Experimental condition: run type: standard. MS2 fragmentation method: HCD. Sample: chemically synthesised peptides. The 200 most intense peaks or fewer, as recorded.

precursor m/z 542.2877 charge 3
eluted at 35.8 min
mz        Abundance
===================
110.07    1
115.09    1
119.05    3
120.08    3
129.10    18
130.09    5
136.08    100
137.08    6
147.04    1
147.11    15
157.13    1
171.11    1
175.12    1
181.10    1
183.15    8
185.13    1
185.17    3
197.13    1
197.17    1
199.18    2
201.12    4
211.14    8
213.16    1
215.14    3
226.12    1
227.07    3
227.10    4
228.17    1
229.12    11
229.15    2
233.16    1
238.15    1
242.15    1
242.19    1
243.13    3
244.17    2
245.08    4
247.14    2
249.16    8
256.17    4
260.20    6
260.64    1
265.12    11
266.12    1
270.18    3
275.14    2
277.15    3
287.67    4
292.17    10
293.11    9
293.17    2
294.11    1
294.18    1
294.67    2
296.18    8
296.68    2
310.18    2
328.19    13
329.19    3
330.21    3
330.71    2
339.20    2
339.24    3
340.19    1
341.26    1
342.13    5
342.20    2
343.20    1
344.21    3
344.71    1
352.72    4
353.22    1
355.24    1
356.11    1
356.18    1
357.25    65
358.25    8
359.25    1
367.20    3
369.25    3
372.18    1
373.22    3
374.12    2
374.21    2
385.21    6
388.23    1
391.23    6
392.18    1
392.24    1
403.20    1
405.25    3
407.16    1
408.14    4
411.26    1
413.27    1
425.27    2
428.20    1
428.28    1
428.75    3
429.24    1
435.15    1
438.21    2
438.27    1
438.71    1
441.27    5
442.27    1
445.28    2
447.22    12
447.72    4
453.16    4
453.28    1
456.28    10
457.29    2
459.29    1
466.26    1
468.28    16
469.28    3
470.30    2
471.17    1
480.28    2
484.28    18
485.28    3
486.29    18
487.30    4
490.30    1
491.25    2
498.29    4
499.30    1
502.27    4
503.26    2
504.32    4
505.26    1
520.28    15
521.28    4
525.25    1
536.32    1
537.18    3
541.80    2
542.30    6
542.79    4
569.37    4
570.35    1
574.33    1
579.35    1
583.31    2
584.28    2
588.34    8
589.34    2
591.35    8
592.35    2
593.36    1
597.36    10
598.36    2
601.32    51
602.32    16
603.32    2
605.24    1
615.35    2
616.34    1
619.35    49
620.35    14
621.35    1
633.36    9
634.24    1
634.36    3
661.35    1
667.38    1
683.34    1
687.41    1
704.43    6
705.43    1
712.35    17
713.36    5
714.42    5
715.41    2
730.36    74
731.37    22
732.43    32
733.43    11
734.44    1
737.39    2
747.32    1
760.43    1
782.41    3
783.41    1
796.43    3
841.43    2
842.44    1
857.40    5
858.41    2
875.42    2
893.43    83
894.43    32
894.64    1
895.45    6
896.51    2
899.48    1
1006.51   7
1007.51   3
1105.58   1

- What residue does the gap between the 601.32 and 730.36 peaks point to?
  Observed 129.04, residue mass 129.04, matched to glutamate (E).

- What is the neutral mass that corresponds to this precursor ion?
  1623.841 Da, where the mass equals 3 times (m/z − 1.00728).

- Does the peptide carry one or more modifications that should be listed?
  The answer is no.

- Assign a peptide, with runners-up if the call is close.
  YKVEVLYEDEPLK - 0.99

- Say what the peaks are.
  129.10,y1-H2O+
130.09,y1-NH3+
136.08,Y immonium
137.08,Y immonium 13C
147.11,y1+
183.15,internal PL-CO
185.17,internal VL-CO
201.12,internal VE-CO
211.14,internal PL
213.16,internal VL
227.07,internal ED-H2O
227.10,internal EP
228.17,internal KV
229.12,internal VE
242.19,y2-H2O+
245.08,internal ED
249.16,internal LY-CO
260.20,y2+
260.64,b4++
265.12,internal YE-CO
266.12,internal YE-CO 13C
275.14,b2-NH3+
277.15,internal LY
292.17,b2+
293.11,internal YE
293.17,b2+ 13C
294.11,internal YE 13C
310.18,b5++
328.19,internal VEV
329.19,internal VEV 13C
342.13,internal DEP
342.20,internal EVL
343.20,internal EVL 13C
356.11,internal EDE-H2O
357.25,y3+
358.25,y3+ 13C
359.25,y3+ 13C2
373.22,b3-H2O+
374.12,internal EDE
374.21,b3-NH3+
391.23,b3+
392.24,b3+ 13C
408.14,internal YED
438.21,y7-H2O++
438.71,y7-H2O++ 13C
441.27,internal VEVL
442.27,internal VEVL 13C
447.22,y7++
447.72,y7++ 13C
456.28,internal KVEV
457.29,internal KVEV 13C
468.28,y4-H2O+
469.28,y4-H2O+ 13C
471.17,internal EDEP
486.29,y4+
487.30,y4+ 13C
502.27,b4-H2O+
503.26,b4-NH3+
505.26,internal EVLY
520.28,b4+
521.28,b4+ 13C
537.18,internal YEDE
583.31,y5-H2O+
591.35,a5+
592.35,a5+ 13C
593.36,a5+ 13C2
601.32,y5+
602.32,y5+ 13C
603.32,y5+ 13C2
619.35,b5+
620.35,b5+ 13C
621.35,b5+ 13C2
683.34,b11++
704.43,a6+
705.43,a6+ 13C
712.35,y6-H2O+
713.36,y6-H2O+ 13C
714.42,b6-H2O+
730.36,y6+
731.37,y6+ 13C
732.43,b6+
733.43,b6+ 13C
734.44,b6+ 13C2
875.42,y7-H2O+
893.43,y7+
894.43,y7+ 13C
1006.51,y8+
1007.51,y8+ 13C
1105.58,y9+

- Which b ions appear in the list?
  b2, b3, b4, b5, b6 and b11.